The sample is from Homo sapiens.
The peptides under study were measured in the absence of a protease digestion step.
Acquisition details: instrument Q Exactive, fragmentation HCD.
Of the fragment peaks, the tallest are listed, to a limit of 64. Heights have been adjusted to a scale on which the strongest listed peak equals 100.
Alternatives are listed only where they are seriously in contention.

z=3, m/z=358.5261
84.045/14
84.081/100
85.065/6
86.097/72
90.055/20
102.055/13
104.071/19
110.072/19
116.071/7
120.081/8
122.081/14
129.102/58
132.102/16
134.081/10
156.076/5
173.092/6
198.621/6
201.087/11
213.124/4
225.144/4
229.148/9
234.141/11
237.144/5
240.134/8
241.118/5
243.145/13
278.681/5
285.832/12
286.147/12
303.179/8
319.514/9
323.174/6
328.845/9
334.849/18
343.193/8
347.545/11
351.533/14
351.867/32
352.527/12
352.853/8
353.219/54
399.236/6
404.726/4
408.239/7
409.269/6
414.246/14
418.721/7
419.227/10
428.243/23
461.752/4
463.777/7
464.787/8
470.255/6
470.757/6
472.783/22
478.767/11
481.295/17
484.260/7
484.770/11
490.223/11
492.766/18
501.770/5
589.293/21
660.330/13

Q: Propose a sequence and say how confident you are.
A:
- REKAVRDEA (0.90)

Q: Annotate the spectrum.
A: 84.05 = immonium E-H2O; 84.08 = immonium K-NH3; 90.06 = y(1); 102.06 = immonium E; 198.62 = b(3)-H2O^2+; 201.09 = y(2)-H2O; 234.14 = b(4)-H2O^2+; 243.15 = b(4)^2+; 286.15 = b(2); 352.53 = precursor-H2O^3+; 352.85 = precursor-NH3^3+; 414.25 = b(3); 428.24 = b(7)^2+; 490.22 = y(4); 492.77 = b(8)^2+; 589.29 = y(5); 660.33 = y(6)

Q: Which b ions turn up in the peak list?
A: b2, b3, b4, b7 and b8.

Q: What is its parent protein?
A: Cytoskeleton-associated protein 5 (CKAP5, Q14008), residues 176 to 184.

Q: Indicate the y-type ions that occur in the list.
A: y1, y4, y5 and y6.